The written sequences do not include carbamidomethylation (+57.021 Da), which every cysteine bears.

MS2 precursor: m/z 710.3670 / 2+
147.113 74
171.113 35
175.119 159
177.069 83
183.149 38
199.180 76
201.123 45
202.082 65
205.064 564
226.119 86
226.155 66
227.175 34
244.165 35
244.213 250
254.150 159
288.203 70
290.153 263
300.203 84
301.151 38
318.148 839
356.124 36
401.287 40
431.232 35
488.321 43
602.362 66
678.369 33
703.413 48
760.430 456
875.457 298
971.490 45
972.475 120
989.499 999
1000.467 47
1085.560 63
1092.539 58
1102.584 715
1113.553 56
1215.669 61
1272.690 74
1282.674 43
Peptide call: M(+15.99)GLINDGTNSILR - 99%
Mods: oxidation on M1
Formula: C58H102N18O21S
Theoretical neutral mass: 1418.7188 Da
Precursor error: +0.5 ppm
Matched intensity: 86%
Protein: Phosphoinositide phosphatase, putative (EHI_141860, C4LW32)
Location: 457-469
Protein's organism: Entamoeba histolytica
Neutral mass: 1418.719 Da
Fragment assignments: 171.113 [int(GL)], 175.119 [y1], 177.069 [a2], 199.180 [int(LI-28)], 201.123 [int(SI)], 202.082 [int(NS)], 205.064 [b2], 227.175 [int(LI)], 254.150 [b3-64], 288.203 [y2], 290.153 [a3], 318.148 [b3], 401.287 [y3], 431.232 [b4], 488.321 [y4], 602.362 [y5], 678.369 [p-64^2+], 703.413 [y6], 760.430 [y7], 875.457 [y8], 971.490 [y9-18], 972.475 [y9-17], 989.499 [y9], 1085.560 [y10-17], 1102.584 [y10], 1215.669 [y11], 1272.690 [y12]

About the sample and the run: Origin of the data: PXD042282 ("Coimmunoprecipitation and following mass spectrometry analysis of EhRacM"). The specimen is from Entamoeba histolytica HM-1:IMSS. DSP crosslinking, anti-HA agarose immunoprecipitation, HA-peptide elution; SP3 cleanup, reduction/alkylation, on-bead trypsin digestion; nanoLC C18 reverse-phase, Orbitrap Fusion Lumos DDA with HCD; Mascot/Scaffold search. Conditions of this sample: strain: HM-1:IMSS; material: trophozoites; genotype: empty vector (pEhEx-HA mock); treatment: DSP crosslinking; medium: BIS medium; extract: anti-HA co-immunoprecipitation eluate. Enzyme used for proteolysis: trypsin. Instrument | Orbitrap Fusion Lumos.